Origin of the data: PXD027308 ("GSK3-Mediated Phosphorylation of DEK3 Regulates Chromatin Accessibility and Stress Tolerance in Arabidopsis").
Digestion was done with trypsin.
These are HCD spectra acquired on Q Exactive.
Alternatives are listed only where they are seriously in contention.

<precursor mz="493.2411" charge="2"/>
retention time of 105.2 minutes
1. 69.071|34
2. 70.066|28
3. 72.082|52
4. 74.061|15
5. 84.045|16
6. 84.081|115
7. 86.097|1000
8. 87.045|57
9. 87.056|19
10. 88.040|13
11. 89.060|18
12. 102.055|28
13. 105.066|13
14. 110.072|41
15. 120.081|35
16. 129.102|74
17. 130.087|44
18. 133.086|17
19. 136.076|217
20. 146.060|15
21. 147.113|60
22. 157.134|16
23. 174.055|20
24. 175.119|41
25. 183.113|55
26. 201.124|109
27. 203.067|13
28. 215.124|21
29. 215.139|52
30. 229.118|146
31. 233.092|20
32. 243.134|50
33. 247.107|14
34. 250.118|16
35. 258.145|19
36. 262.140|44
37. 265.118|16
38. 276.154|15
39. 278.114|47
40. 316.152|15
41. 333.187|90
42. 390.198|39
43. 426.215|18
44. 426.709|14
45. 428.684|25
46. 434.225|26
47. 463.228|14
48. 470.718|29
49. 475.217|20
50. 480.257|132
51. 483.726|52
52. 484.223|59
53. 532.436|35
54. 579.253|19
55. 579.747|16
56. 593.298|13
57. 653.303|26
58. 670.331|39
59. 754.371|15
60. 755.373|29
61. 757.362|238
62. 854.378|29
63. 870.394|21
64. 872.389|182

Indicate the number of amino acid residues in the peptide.
Residue count: 8.

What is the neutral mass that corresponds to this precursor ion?
Multiplying (m/z − 1.00728) by 2 gives a neutral mass of 984.468 Da.

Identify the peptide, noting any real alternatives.
1. IDSW[+3.9949]FGTR	probable, 90%

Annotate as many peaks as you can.
immonium T (74.061), immonium L/I (86.097), immonium D (88.040), immonium F (120.081), y1 (175.119), a2 (201.124), int DS (203.067), b2 (229.118), int SW[+3.9949]-CO (250.118), int SW[+3.9949] (278.114), b3 (316.152), y3 (333.187), y4-NH3 (463.228), y4 (480.257), y5 (670.331), y6 (757.362), y7-H2O (854.378), y7 (872.389)

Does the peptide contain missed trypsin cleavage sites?
No.